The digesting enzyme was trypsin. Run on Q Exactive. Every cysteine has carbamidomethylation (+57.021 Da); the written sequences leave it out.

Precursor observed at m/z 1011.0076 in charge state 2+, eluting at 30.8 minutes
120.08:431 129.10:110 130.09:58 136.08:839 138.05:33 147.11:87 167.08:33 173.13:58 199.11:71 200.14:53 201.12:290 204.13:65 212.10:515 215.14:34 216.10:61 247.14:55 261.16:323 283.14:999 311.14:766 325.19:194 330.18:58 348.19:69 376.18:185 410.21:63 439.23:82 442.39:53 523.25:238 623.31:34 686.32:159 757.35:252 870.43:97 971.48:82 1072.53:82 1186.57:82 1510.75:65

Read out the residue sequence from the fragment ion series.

With m/z 1011.0076 and charge 2+, the precursor has a neutral mass of 2020.001 Da.

y-ion ladder, read starting at the C-terminus, from H2O plus a proton (19.018):
y1 147.11: +128.09 = K
y2 204.13: +57.02 = G
y3 261.16: +57.03 = G
y4 376.18: +115.02 = D
y5 523.25: +147.07 = F
y6 686.32: +163.07 = Y
y7 757.35: +71.03 = A
y8 870.43: +113.08 = L/I
y9 971.48: +101.05 = T
y10 1072.53: +101.05 = T
y11 1186.57: +114.04 = N
y(n) 1510.75: +324.18 = a gap (residues unknown)
Between the last y ion and the whole peptide (MH+): 510.26 = a gap (residues unknown)

b ladder (N-terminus first), start = proton (1.007):
b2 311.14: +310.13 = a mass that would fit F + Y
b3 410.21: +99.07 = V

Across the two ladders, b 410.21 to the complement of y 1510.75: 101.06 = T

So far the sequence reads <gap 310.13>VT<gap 324.18>NTTLAYFDGGK, with masses in place of the unread parts. L is written for L/I.

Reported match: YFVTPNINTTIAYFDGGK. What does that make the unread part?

310.13 Da is YF, whose residues add up to 310.132.
324.18 Da is PNI, whose residues add up to 324.180.
Calculated mass 2019.994 Da; observed 2020.001 Da.

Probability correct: 0.99
Labelled peaks:
y1 147.11
y2 204.13
y3 261.16
y4 376.18
y5 523.25
y6 686.32
y7 757.35
y8 870.43
y9 971.48
y10 1072.53
y11 1186.57
y14 1510.75
b2 311.14
b3 410.21
y1-H2O 129.10
y1-NH3 130.09
a2 283.14
VT-CO internal 173.13
TP internal 199.11
VT internal 201.12
PN internal 212.10
TI internal 215.14
NT internal 216.10
FV internal 247.14
PNI internal 325.19
FVT-H2O internal 330.18
FVT internal 348.19
PNIN internal 439.23
imm. F 120.08
imm. Y 136.08